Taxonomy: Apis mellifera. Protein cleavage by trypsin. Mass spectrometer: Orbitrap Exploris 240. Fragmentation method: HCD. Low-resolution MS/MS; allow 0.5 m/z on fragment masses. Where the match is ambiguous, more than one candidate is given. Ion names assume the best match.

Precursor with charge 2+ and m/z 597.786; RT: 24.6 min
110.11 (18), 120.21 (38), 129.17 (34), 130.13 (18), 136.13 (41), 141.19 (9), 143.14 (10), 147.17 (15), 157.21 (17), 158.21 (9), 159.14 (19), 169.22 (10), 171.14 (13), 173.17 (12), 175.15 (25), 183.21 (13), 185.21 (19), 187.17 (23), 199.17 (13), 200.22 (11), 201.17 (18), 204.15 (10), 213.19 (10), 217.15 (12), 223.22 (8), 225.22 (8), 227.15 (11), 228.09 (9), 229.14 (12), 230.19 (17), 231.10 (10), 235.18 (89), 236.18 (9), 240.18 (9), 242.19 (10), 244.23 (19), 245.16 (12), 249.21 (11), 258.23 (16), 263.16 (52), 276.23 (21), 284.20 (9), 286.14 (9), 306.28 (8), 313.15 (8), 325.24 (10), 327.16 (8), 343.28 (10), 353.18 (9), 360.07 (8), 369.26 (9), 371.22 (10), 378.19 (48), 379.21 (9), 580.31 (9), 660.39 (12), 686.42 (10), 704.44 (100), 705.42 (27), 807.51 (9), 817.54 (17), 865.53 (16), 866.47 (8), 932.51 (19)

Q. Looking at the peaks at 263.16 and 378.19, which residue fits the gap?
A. The step is 115.03; aspartate (D) has residue mass 115.03 and matches it.

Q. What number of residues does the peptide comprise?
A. A total of 10 residues.

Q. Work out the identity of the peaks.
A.
175.15 y1 +R
276.23 y2 +T
704.44 y6
817.54 y7 +L
932.51 y8 +D
263.16 b2 +DF
378.19 b3 +D
157.21 y1-18
258.23 y2-18
686.42 y6-18
235.18 a2
120.21 Imm-F
379.21 b3 isotope
705.42 y6 isotope

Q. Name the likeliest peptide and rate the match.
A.
#1 DFDLPTTETR (confidence 99%)

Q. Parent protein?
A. Cysteine proteinase CG12163 isoform X1 (408851, A0A7M7GV42), residues 396 to 405.

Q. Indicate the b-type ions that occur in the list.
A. b2 and b3.

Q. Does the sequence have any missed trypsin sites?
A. No missed cleavages.